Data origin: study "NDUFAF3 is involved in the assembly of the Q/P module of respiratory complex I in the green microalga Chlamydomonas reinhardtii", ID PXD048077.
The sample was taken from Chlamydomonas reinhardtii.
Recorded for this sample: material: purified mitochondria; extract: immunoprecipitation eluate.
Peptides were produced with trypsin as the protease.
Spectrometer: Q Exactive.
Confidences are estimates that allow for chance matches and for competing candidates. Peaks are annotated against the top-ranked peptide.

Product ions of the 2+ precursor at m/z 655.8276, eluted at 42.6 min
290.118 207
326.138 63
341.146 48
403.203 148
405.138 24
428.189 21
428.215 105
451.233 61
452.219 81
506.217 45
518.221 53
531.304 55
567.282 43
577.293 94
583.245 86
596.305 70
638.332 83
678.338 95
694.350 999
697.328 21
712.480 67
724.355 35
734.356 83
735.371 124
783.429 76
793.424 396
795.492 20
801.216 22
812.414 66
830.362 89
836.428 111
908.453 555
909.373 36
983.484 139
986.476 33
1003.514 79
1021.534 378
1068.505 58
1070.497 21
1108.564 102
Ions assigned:
b3 290.118
b4 403.203
y3 451.233
y11-H2O^2+ 596.305
y6 694.350
y7 793.424
y8 908.453
y9-H2O 1003.514
y9 1021.534
Putative peptide: TGMLDVGSVFER
Probability correct: 90%
Could also be: none
Modified residues: none; Theoretical neutral mass: 1309.6336 Da; Bond coverage: 5 of 11; Protein match: FAD dependent oxidoreductase domain-containing protein (CHLRE_12g493500v5, A0A2K3D1V7); Organism: Chlamydomonas reinhardtii; Observed mass: 1309.641 Da